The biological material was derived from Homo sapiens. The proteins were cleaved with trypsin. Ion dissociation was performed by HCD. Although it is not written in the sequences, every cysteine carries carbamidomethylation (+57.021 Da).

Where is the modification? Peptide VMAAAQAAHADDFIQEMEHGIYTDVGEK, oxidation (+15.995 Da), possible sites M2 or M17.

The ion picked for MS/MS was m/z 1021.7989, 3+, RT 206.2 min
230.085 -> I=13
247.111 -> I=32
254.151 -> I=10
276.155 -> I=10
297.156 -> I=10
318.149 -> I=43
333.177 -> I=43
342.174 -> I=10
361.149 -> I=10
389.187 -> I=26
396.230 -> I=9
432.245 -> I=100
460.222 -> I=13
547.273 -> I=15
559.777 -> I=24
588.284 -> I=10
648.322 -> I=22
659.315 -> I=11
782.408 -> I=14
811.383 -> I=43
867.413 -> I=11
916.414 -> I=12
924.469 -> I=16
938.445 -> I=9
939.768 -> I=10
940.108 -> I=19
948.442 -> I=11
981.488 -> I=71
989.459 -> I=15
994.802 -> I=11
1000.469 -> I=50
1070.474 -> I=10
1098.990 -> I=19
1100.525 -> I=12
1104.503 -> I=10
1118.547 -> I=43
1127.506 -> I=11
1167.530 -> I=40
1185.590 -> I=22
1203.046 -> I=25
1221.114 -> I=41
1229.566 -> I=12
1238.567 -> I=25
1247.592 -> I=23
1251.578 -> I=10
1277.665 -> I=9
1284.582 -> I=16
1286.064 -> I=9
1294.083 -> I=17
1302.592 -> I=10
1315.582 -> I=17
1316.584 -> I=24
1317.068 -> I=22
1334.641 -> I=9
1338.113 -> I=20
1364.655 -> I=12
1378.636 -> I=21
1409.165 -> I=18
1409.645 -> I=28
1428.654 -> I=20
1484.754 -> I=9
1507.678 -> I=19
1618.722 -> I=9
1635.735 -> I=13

The ions b2 at 247.111, b3 at 318.149 and y20²⁺ at 1167.530 fit M2 and not M17. M2 carries the modification: VM(ox)AAAQAAHADDFIQEMEHGIYTDVGEK.

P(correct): 99%
Ions assigned: 276.16 = y2; 333.18 = y3; 432.25 = y4; 547.27 = y5; 648.32 = y6; 811.38 = y7; 924.47 = y8; 981.49 = y9; 1118.55 = y10; 559.78 = y10²⁺; 1247.59 = y11; 1378.64 = y12; 1507.68 = y13; 1635.74 = y14; 948.44 = y16²⁺; 1098.99 = y19²⁺; 1167.53 = y20²⁺; 1203.05 = y21²⁺; 1238.57 = y22²⁺; 1302.59 = y23²⁺; 1338.11 = y24²⁺; 1409.17 = y26²⁺; 939.77 = y26³⁺; 247.11 = b2; 318.15 = b3; 389.19 = b4; 460.22 = b5; 588.28 = b6; 659.32 = b7; 867.41 = b9; 938.45 = b10; 1315.58 = b13; 1428.65 = b14; 1070.47 = b20²⁺; 1316.58 = b24²⁺; 1100.53 = y10-H2O; 1229.57 = y11-H2O; 1618.72 = y14-NH3; 1294.08 = y23-NH3²⁺; 254.15 = b3-CH4SO; 1104.50 = b12-CH4SO; 1251.58 = b13-CH4SO; 1364.66 = b14-CH4SO; 1000.47 = prec-CH4SO³⁺; 940.11 = y26³⁺+i